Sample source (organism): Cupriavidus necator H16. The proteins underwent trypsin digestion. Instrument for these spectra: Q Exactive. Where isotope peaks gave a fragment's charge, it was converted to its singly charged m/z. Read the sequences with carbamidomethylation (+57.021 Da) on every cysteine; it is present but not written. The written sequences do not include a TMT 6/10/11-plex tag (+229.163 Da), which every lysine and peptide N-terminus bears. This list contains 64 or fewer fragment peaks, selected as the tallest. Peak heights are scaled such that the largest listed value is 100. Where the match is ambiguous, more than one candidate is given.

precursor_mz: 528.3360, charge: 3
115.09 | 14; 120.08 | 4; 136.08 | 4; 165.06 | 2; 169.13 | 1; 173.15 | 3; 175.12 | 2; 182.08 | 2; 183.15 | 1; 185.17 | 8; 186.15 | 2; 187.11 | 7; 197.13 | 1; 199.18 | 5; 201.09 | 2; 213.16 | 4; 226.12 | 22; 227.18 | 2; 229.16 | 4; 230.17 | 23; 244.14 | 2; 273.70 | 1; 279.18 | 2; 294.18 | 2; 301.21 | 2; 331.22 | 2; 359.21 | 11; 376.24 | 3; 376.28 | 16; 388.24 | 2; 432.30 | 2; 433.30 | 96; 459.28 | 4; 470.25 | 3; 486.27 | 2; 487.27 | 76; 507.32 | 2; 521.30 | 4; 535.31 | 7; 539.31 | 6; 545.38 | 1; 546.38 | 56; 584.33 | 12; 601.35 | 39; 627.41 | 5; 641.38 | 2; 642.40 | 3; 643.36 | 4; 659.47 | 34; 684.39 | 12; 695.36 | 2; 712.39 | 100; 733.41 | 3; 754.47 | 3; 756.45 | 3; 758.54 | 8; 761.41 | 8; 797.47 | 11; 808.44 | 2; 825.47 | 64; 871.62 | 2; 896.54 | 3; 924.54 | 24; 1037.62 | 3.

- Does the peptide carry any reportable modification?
  The answer is no.

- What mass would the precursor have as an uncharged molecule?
  Take the m/z, subtract 1.00728, multiply what remains by 3, and you get 1581.986 Da.

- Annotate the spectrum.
  185.17: LV-CO internal
199.18: IL-CO internal
213.16: LV internal
226.12: QP internal
227.18: IL internal
230.17: whole tag
273.70: y3^2+
331.22: a1
359.21: b1
376.28: y1
433.30: y2
459.28: a2
470.25: b2-NH3
487.27: b2
546.38: y3
584.33: b3
659.47: y4
684.39: a4
695.36: b4-NH3
712.39: b4
758.54: y5
797.47: a5
808.44: b5-NH3
825.47: b5
871.62: y6
896.54: a6
924.54: b6
1037.62: b7

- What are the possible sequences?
  EQPQLVILGK, very strong

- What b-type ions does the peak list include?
  b1, b2, b3, b4, b5, b6 and b7.